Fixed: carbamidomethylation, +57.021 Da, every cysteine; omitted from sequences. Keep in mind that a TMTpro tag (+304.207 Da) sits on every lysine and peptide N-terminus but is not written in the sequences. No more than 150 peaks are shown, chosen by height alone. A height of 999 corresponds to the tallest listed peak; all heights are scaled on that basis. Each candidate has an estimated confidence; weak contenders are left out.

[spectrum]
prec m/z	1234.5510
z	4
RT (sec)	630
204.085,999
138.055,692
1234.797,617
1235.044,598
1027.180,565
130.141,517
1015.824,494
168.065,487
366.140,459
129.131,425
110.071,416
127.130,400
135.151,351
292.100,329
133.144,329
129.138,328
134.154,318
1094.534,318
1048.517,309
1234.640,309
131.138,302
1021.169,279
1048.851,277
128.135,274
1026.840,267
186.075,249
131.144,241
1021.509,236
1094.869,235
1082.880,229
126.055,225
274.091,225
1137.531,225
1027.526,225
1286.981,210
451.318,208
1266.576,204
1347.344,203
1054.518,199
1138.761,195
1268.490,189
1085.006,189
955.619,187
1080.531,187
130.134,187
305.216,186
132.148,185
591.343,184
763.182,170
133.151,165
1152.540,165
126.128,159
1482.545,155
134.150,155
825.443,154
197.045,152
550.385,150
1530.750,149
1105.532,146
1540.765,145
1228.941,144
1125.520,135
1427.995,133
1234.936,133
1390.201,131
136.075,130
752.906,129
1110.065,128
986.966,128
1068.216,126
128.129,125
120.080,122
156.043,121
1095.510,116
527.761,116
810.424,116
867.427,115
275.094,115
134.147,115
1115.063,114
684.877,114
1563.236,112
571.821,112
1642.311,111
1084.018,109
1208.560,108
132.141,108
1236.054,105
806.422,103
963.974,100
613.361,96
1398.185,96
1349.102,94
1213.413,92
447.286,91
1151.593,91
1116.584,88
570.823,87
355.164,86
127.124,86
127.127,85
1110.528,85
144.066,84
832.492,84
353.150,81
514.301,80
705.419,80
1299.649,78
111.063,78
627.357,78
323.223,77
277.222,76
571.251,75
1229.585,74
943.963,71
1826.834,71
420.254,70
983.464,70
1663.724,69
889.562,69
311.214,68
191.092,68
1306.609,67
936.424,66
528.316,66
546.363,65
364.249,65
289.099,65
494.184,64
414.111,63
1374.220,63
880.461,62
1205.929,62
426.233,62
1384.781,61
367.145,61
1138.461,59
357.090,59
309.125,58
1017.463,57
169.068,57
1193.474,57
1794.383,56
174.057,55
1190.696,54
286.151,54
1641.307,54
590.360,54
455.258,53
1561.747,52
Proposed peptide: DGSIVIHNLDYSDNGTFTCDVK carrying about 1857 Da of N-glycan of unsettled composition (prob. 90%)
Measured neutral mass: 4934.175 Da
Peaks accounted for: 110.07 is immonium H, 120.08 is immonium F, 126.13 is tag reporter, 127.12 is tag reporter, 127.13 is tag reporter, 127.13 is tag reporter, 128.13 is tag reporter, 128.14 is tag reporter, 129.13 is tag reporter, 129.14 is tag reporter, 130.13 is tag reporter, 130.14 is tag reporter, 131.14 is tag reporter, 131.14 is tag reporter, 132.14 is tag reporter, 132.15 is tag reporter, 133.14 is tag reporter, 133.15 is tag reporter, 134.15 is tag reporter, 134.15 is tag reporter, 134.15 is tag reporter, 135.15 is tag reporter, 136.08 is immonium Y, 138.06 is HexNAc fragment oxonium, 144.07 is HexNAc fragment oxonium, 168.07 is HexNAc-2H2O oxonium, 169.07 is HexNAc-2H2O oxonium 13C, 186.08 is HexNAc-H2O oxonium, 204.09 is HexNAc oxonium, 274.09 is NeuAc-H2O oxonium, 292.10 is NeuAc oxonium, 305.22 is intact tag, 366.14 is HexHexNAc oxonium, 367.15 is HexHexNAc oxonium 13C, 451.32 is y1, 550.39 is y2, 570.82 is b8^2, 627.36 is b9^2, 684.88 is b10^2, 825.44 is y4, 867.43 is b13^2, 943.96 is b15-H2O^2, 1026.84 is Y0^3, 1027.18 is Y0^3 13C, 1094.53 is Y1^3, 1094.87 is Y1^3 13C, 1095.51 is y16^2

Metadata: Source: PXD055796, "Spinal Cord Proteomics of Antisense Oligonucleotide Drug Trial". Sample species: Homo sapiens. Experimental condition: run type: fraction series; material: spinal cord tissue; extract: high-pH reversed-phase peptide fraction; fraction: 60. Cleavage enzyme: trypsin. Tandem mass spectra were obtained on Orbitrap Astral by means of HCD fragmentation.